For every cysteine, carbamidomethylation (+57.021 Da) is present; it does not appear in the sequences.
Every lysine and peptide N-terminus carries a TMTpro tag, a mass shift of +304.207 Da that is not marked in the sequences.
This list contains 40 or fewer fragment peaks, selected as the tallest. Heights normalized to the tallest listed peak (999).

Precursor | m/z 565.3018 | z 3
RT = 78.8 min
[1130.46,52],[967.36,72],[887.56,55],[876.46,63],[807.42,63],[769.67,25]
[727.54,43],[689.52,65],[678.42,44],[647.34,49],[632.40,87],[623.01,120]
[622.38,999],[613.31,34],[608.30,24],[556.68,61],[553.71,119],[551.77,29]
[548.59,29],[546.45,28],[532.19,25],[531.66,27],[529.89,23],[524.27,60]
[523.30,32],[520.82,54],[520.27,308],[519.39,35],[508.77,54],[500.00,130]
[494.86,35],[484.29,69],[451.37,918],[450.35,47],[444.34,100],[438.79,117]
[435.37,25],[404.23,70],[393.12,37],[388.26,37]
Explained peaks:
| m/z | ion |
|---|---|
| 404.23 | b5++ |
| 444.34 | y4++ |
| 451.37 | y1 |
| 484.29 | b6++ |
| 524.27 | y5++ |
| 546.45 | y2-H2O |
| 613.31 | b8-H2O++ |
| 622.38 | b8++ |
| 647.34 | b4 |
| 727.54 | y3 |
| 807.42 | b5 |
| 887.56 | y4 |
| 967.36 | b6 |
| 1130.46 | b7 |
Top hit: GDGLCCYLK (very high)
Modified residues: only the fixed ones; Molecular formula: C61[13C]14H122N14[15N]4O21S2; Calculated monoisotopic mass: 1692.8824 Da; Intensity explained: 61%; Backbone bonds with an ion: 5 of 8; Source protein: 17S U2 SnRNP complex component HTATSF1 (Htatsf1, Q8BGC0); Position in protein: 183-191; Organism: Mus musculus; Precursor neutral mass: 1692.884 Da

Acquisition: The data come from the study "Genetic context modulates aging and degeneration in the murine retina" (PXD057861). The analysed material came from Mus musculus. Conditions of this sample: material: retina; mixed conditions: nine mouse strains at 4, 12 and 18 months, both sexes, plus pooled carrier channel. Enzyme: trypsin. The instrument in this experiment was Orbitrap Eclipse; ions were fragmented by CID. Fragment m/z values are accurate only to about 0.5.